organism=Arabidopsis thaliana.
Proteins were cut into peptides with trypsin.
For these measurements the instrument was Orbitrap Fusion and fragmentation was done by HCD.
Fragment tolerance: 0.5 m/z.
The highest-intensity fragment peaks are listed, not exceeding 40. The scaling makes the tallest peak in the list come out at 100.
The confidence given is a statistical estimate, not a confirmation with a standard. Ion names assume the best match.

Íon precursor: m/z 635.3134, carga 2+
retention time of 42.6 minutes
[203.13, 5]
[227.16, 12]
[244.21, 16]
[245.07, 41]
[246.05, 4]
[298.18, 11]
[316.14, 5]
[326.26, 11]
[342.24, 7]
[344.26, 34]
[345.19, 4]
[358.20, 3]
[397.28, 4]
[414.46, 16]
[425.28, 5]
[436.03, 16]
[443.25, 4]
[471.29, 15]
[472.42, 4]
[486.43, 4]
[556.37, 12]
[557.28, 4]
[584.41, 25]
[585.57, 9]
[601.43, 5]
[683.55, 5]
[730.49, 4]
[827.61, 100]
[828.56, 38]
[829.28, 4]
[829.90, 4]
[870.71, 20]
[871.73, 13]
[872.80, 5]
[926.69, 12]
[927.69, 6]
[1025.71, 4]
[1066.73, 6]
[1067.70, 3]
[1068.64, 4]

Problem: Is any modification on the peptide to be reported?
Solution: No, nothing to report.

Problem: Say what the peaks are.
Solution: 227.16 (b2-H2O) | 244.21 (y2) | 245.07 (b2) | 316.14 (a3) | 326.26 (b3-H2O) | 344.26 (b3) | 414.46 (y7^2) | 425.28 (b4-H2O) | 443.25 (b4) | 486.43 (y4) | 584.41 (y5-NH3) | 585.57 (y5-NH3 M+1) | 601.43 (y5) | 730.49 (y6) | 827.61 (y7) | 828.56 (y7 M+1) | 926.69 (y8) | 927.69 (y8 M+1) | 1025.71 (y9)

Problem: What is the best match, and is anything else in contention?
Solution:
1. EDVVPEDELPK	99%

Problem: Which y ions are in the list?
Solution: y2, y4, y5, y6, y7, y8 and y9.

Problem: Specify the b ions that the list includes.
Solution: b2, b3 and b4.

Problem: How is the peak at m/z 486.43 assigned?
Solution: At m/z 486.43: y4, corresponding to the last 4 residues (ELPK), charge 1+.